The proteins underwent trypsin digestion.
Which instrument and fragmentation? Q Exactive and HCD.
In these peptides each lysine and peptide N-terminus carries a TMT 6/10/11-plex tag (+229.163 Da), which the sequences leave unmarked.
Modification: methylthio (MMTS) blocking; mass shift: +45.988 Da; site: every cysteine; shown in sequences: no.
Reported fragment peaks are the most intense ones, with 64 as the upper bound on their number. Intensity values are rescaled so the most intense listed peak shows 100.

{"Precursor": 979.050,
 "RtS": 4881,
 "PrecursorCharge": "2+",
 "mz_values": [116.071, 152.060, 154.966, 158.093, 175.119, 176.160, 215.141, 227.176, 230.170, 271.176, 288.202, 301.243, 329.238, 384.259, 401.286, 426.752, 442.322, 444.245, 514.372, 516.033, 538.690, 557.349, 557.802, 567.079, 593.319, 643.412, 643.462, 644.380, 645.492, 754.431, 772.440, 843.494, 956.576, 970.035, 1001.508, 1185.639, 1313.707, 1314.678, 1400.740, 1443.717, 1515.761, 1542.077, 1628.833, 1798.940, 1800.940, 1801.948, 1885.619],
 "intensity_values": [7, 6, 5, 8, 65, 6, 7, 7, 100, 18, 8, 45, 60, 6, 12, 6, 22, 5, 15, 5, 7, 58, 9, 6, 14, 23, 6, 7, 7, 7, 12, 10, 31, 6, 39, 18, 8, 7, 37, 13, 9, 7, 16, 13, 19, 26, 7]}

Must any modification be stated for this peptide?
The answer is no.

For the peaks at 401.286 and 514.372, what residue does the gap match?
The gap amounts to 113.086; the matching residue is leucine or isoleucine (L/I) at residue mass 113.084.

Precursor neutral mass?
Result 1956.085 Da; calc: (m/z − 1.00728) × 2.

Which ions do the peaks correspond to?
| m/z | ion |
|---|---|
| 175.12 | y1 |
| 288.20 | y2 |
| 401.29 | y3 |
| 514.37 | y4 |
| 643.41 | y5 |
| 843.49 | y7 |
| 956.58 | y8 |
| 593.32 | y11^2+ |
| 1313.71 | y12 |
| 1400.74 | y13 |
| 1515.76 | y14 |
| 1628.83 | y15 |
| 329.24 | b1 |
| 442.32 | b2 |
| 557.35 | b3 |
| 644.38 | b4 |
| 772.44 | b5 |
| 1001.51 | b8 |
| 1185.64 | b10 |
| 1314.68 | b11 |
| 1443.72 | b12 |
| 158.09 | y1-17 |
| 271.18 | y2-17 |
| 384.26 | y3-17 |
| 754.43 | b5-18 |
| 301.24 | a1 |
| 970.04 | parent-18^2+ |
| 227.18 | internal II |
| 230.17 | tag ion |

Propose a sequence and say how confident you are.
VLDSQGGDLAEEIILR, probability 0.99

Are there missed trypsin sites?
No missed sites.

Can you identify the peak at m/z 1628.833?
At m/z 1628.833 the ion is y15, which denotes the last 15 residues (LDSQGGDLAEEIILR), charge 1+.

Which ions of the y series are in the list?
y1, y2, y3, y4, y5, y7, y8, y11, y12, y13, y14 and y15.